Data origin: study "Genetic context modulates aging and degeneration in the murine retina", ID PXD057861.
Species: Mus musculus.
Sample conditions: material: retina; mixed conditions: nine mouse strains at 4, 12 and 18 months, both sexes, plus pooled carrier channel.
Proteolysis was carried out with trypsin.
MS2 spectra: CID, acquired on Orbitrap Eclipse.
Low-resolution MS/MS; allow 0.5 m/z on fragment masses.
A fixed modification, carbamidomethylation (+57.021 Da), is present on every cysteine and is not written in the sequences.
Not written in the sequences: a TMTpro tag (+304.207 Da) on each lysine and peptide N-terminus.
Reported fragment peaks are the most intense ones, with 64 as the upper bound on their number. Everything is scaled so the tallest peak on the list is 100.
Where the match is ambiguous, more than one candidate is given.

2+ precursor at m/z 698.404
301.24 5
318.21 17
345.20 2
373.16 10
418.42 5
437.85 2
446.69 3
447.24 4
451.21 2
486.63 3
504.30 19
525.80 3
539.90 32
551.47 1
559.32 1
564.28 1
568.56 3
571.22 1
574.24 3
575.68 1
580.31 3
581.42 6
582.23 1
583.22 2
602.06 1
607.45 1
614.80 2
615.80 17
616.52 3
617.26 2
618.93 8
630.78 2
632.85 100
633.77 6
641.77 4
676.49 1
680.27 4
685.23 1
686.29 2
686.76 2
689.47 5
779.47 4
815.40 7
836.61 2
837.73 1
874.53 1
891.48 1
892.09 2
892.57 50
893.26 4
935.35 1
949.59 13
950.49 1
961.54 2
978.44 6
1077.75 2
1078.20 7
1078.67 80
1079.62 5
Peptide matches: {"IYPTIWWL": "99%"}
Mods: only the fixed ones; Backbone bonds with an ion: 5 of 7; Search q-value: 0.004; Termini: one end was not made by the enzyme; Residues whose order the peaks leave open: P3-T4, W7-L8
Matched peaks: y2 = 318.21, b1 = 418.42, y3 = 504.30, b2 = 581.42, b2 iso1 = 582.23, p-H2O 2+ = 689.47, b4 = 779.47, y6 = 815.40, b5 = 892.57, y7 = 978.44, b6 = 1078.67, b6 iso1 = 1079.62